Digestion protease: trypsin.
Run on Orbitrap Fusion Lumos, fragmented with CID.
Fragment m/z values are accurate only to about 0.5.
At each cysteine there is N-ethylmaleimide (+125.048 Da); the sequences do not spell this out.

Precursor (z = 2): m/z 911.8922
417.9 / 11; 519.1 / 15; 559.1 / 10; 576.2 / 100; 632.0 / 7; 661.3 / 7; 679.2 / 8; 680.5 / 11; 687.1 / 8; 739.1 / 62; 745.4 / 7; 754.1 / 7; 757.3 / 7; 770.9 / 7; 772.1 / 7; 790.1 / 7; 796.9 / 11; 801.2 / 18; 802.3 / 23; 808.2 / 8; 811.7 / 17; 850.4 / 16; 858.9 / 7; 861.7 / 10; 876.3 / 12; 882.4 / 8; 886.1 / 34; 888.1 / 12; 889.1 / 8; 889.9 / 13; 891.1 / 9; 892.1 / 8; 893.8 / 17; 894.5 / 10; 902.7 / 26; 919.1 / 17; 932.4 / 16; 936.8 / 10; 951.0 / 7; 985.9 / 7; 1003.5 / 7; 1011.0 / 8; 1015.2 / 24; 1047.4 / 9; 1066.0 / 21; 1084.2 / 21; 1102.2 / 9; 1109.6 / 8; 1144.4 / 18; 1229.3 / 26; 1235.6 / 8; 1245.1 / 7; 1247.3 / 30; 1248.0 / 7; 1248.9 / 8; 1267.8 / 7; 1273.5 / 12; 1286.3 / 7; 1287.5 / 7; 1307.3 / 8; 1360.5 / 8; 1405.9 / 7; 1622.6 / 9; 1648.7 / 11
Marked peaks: y3 +ENR 417.9, y4 +T 519.1, y5 +G 576.2, y6 +Y 739.1, y7 +F 886.1, y8 +E 1015.2, y9 +E 1144.4, y10 +E 1273.5, y11 +S 1360.5, y11 2+ 680.5, y12 2+ +F 754.1, y13 +D 1622.6, y13 2+ 811.7, b6 679.2, b7 +E 808.2, b9 +EF 1084.2, b10 +Y 1247.3, b14 1648.7, y5-NH3 559.1, b6-H2O 661.3, b7-H2O 790.1, b8-H2O 919.1, b10-H2O 1229.3, b11-H2O 1286.3, parent-H2O 2+ 902.7
Leading candidate: SLDFSEEEFYGTENR
Reliability: 99%
Modified residues: none
Molecular formula: C79H111N19O31
Calculated mass: 1821.7693 Da
Mass error: +0.3 ppm
Share of listed intensity explained: 57%
Backbone bonds with an ion: 12 of 14
Observed mass: 1821.770 Da